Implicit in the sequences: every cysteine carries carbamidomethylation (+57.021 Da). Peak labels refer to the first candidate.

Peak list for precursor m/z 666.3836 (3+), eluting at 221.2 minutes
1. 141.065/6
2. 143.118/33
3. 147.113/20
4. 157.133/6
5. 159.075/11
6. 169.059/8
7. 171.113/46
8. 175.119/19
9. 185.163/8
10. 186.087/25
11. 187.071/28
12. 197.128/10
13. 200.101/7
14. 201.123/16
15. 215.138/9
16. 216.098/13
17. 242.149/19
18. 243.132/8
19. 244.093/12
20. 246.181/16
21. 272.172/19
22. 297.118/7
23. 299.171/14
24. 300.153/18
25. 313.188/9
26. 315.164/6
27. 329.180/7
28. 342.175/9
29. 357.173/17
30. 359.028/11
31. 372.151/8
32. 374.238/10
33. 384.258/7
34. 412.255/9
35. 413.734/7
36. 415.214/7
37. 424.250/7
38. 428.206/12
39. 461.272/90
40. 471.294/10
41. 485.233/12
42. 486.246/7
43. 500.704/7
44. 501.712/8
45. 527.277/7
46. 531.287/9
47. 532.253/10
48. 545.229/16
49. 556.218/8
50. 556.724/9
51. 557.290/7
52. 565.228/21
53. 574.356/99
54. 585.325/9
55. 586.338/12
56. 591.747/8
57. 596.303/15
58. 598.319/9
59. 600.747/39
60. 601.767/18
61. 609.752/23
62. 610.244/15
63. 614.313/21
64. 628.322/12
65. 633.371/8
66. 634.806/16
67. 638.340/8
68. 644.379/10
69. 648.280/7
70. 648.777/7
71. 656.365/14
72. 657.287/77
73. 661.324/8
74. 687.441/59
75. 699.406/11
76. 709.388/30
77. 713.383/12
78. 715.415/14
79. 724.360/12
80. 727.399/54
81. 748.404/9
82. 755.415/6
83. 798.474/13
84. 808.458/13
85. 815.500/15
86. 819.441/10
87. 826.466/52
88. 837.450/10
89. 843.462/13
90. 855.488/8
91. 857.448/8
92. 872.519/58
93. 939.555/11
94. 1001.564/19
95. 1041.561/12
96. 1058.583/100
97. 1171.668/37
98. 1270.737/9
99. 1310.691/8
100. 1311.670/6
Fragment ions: {"a2+": 143.118, "y1+": 147.113, "internal GE-CO": 159.075, "internal GE-H2O": 169.059, "b2+": 171.113, "internal GQ": 186.087, "internal GE": 187.071, "internal AAG": 200.101, "internal SL": 201.123, "internal SQ": 216.098, "b3+": 242.149, "internal GEG": 244.093, "y2+": 246.181, "b4+": 299.171, "internal LGE": 300.153, "internal AAGL": 313.188, "internal SQV": 315.164, "internal LSQ": 329.180, "internal GEGQ": 372.151, "y3+": 374.238, "a5+": 384.258, "b5+": 412.255, "y4+": 461.272, "b6+": 527.277, "y5+": 574.356, "y11++": 586.338, "b7-H2O+": 596.303, "b7+": 614.313, "y6+": 687.441, "a8+": 699.406, "b8-H2O+": 709.388, "b8+": 727.399, "y7-NH3+": 798.474, "b9-H2O+": 808.458, "y7+": 815.500, "b9+": 826.466, "y8-NH3+": 855.488, "y8+": 872.519, "b10+": 939.555, "y9+": 1001.564, "y10-NH3+": 1041.561, "y10+": 1058.583, "y11+": 1171.668, "y12+": 1270.737, "b14+": 1310.691}
Ranking:
1. VAAGLDSLVLGEGQILSQVK | confident, 99%
Explained intensity: 62% | Bond coverage: 18 of 19 | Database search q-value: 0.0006 | Observed mass: 1996.129 Da

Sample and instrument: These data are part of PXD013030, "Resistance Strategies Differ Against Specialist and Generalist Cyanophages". Sample conditions: organism: Synechococcus; treatment: cyanophage infection. Digestion enzyme: trypsin. These are HCD spectra acquired on Q Exactive.